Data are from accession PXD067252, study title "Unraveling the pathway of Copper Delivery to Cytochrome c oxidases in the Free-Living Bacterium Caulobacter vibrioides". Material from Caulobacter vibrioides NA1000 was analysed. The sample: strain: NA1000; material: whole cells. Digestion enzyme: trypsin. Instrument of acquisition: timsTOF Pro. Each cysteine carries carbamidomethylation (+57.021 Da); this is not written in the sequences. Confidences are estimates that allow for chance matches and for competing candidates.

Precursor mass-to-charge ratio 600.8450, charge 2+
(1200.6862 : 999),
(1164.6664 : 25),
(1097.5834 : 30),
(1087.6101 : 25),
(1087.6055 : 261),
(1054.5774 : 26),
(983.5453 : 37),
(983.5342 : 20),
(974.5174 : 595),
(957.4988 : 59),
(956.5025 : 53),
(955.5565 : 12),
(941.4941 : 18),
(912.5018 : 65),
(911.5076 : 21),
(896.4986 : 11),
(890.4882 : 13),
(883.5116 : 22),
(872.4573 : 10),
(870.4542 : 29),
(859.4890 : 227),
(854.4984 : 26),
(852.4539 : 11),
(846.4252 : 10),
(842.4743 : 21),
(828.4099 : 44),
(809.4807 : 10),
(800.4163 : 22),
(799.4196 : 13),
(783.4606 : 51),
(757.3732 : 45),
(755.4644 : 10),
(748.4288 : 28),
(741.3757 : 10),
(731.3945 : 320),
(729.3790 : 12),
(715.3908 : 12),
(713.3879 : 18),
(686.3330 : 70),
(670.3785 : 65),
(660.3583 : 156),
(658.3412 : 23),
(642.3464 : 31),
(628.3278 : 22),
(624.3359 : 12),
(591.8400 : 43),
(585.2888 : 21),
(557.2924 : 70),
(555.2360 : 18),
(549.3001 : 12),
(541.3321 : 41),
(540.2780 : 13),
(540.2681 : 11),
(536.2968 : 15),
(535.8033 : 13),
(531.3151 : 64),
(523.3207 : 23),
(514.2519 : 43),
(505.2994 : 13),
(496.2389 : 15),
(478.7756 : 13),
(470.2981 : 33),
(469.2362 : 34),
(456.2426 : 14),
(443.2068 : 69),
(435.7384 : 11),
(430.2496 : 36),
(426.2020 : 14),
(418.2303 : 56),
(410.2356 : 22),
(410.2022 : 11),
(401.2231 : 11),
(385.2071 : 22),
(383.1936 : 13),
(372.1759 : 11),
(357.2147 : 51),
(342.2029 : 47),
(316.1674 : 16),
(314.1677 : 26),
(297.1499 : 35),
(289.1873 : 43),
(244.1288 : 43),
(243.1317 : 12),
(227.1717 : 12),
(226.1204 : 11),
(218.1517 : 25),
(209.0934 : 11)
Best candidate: IIDKAELEAAK
How sure: 0.99
Molecular formula: C53H93N13O18
Calculated monoisotopic mass: 1199.6762 Da
Precursor mass error: -0.6 ppm
Backbone bonds with an ion: 10 of 10
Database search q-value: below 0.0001
Protein: ABC transporter ATP-binding protein (CCNA_03681, A0A0H3CDR3)
Location: 231-241
Assignments: {"y2": 218.15, "y3": 289.19, "y4": 418.23, "y5": 531.32, "y6": 660.36, "y7": 731.39, "y8": 859.49, "y8++": 430.25, "y9": 974.52, "y10": 1087.61, "b3": 342.20, "b4": 470.30, "b5": 541.33, "b6": 670.38, "b7": 783.46, "b8": 912.50, "b9": 983.55, "b10": 1054.58, "y6-H2O": 642.35, "y7-H2O": 713.39, "y9-H2O": 956.50, "y9-NH3": 957.50, "b5-H2O": 523.32, "a7": 755.46, "precursor-H2O++": 591.84, "precursor": 1200.69, "int DK": 244.13, "int IDK": 357.21, "int ELE": 372.18, "int LEAA": 385.21}